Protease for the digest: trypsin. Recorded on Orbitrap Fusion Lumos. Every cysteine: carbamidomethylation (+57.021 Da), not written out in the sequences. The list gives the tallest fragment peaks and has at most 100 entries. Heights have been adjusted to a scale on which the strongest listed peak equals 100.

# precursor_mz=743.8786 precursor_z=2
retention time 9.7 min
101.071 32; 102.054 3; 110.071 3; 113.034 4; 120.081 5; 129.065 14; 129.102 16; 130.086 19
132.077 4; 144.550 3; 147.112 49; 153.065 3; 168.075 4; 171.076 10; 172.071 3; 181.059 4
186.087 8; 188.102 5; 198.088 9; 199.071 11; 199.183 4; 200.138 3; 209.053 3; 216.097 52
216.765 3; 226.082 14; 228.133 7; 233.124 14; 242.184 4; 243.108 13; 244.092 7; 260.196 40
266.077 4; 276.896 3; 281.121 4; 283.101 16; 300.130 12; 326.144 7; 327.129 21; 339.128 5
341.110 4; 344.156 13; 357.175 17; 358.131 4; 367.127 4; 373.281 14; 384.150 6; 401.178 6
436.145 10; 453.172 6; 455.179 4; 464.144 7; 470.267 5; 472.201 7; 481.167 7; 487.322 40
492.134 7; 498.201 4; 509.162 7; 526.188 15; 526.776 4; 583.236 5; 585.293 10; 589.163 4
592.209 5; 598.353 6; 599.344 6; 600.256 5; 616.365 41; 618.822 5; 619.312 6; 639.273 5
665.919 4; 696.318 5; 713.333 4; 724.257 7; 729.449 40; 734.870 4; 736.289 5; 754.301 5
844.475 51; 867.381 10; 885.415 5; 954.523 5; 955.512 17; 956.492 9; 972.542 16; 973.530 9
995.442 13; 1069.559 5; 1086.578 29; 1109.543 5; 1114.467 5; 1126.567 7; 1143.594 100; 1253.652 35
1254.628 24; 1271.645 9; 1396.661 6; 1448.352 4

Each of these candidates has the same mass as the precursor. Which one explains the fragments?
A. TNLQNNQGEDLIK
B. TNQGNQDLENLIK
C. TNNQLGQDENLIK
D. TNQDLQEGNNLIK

B.

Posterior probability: 99%
Annotated peaks: 147.112 (y1), 260.196 (y2), 373.281 (y3), 487.322 (y4), 616.365 (y5), 729.449 (y6), 844.475 (y7), 972.542 (y8), 1086.578 (y9), 1143.594 (y10), 1271.645 (y11), 216.097 (b2), 344.156 (b3), 401.178 (b4), 1114.467 (b10), 129.102 (y1-H2O), 130.086 (y1-NH3), 242.184 (y2-H2O), 598.353 (y5-H2O), 599.344 (y5-NH3), 954.523 (y8-H2O), 955.512 (y8-NH3), 1069.559 (y9-NH3), 1126.567 (y10-NH3), 1253.652 (y11-H2O), 1254.628 (y11-NH3), 198.088 (b2-H2O), 199.071 (b2-NH3), 326.144 (b3-H2O), 327.129 (b3-NH3), 384.150 (b4-NH3), 188.102 (a2), 734.870 (p-H2O++), 172.071 (int GN), 186.087 (int QG), 200.138 (int NL-CO), 228.133 (int NL), 243.108 (int NQ), 244.092 (int QD), 300.130 (int NQG), 357.175 (int QDL), 472.201 (int DLEN), 101.071 (Imm-Q), 102.054 (Imm-E)